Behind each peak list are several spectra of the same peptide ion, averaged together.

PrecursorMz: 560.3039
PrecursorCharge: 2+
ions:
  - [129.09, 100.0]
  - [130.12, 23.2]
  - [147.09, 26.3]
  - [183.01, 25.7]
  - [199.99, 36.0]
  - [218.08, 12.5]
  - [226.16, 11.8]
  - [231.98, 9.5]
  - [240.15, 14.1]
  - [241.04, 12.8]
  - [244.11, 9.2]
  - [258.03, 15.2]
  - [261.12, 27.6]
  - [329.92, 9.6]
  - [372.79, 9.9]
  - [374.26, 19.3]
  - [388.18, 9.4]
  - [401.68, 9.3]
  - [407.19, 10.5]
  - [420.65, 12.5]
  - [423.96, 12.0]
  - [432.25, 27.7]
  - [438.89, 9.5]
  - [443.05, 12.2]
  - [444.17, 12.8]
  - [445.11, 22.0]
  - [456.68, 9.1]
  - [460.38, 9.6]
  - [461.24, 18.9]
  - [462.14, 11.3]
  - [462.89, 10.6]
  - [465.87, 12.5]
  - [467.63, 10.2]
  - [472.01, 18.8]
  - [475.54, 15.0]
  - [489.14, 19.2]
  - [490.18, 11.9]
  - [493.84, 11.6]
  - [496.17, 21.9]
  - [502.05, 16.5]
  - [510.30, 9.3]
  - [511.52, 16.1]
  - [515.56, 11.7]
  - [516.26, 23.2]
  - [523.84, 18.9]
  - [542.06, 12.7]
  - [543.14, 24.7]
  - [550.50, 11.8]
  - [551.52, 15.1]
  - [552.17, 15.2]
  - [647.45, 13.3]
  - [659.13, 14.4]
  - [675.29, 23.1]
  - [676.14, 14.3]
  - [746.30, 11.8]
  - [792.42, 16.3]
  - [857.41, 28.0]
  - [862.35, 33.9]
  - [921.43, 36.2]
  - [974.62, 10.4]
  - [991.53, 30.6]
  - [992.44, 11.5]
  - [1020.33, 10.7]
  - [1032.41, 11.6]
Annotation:
y1 +K	147.09
y2 +N	261.12
y3 +L	374.26
y4 +S	461.24
y6 +SV	647.45
y7^2 +Q	388.18
y8 +S	862.35
y9 +E	991.53
b2 +KE	258.03
b7	746.30
y1-H2O	129.09
y2-NH3	244.11
b2-H2O	240.15
parent-H2O^2	551.52
y9 M+1	992.44
Sequence: KESQSVSLNK [99%]
Mods: none; Molecular formula: C46H82N14O18; Calculated mass: 1118.5932 Da; Share of listed intensity explained: 32%; Bonds covered: 8 of 9; Order not fixed by the main ion series: S5-V6

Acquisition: The sample originates from Zea mays. Ions fragmented via HCD. Fragments were measured at unit resolution, so match them within 0.5 m/z.